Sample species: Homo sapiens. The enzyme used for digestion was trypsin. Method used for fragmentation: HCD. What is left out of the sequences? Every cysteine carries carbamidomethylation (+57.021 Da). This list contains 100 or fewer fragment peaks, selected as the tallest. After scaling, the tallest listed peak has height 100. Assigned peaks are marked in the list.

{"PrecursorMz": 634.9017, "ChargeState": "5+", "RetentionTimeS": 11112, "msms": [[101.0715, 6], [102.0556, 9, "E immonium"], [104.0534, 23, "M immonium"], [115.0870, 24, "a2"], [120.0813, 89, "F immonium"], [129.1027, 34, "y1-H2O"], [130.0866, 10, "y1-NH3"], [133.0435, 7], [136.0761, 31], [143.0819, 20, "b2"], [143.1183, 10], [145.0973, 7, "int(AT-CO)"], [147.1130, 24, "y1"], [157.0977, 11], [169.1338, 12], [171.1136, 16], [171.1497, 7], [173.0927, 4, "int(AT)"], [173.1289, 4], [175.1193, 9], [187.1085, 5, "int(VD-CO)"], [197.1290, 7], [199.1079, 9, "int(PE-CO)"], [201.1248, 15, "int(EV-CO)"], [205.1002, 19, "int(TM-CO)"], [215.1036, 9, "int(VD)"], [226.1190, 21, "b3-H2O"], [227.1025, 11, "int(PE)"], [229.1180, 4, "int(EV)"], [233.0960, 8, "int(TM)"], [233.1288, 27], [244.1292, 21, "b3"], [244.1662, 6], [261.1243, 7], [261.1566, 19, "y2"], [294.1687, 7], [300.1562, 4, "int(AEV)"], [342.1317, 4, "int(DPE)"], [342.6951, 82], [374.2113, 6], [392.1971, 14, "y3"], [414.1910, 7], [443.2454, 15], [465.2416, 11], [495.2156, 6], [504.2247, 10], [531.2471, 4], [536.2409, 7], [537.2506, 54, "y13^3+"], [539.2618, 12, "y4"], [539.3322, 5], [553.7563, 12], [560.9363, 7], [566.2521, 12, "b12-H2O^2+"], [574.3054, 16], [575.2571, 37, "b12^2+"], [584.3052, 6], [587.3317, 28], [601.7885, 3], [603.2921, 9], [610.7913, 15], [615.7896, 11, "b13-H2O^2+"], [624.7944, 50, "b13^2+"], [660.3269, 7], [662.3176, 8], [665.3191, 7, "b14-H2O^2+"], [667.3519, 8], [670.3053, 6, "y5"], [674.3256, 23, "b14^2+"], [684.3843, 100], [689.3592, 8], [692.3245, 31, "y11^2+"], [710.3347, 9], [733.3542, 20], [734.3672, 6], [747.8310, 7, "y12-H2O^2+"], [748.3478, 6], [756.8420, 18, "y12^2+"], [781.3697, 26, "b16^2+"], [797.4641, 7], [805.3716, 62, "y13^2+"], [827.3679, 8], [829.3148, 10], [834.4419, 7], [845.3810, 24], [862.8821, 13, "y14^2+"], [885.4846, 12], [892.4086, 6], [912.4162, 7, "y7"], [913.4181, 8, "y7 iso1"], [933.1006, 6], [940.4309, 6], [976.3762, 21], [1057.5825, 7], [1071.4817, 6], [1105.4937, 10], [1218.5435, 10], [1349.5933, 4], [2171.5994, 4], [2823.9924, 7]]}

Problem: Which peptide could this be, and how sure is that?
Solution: AATMTAAGHHAEVVVDPEDERAIEMFMNK
Confidence in the match: 0.99

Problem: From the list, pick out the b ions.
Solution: b2, b3, b12, b13, b14 and b16.

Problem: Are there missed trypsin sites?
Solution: 1, namely after R21.

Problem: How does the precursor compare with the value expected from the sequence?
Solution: Taking 634.8999 as the calculated m/z, the error equals +2.8 ppm.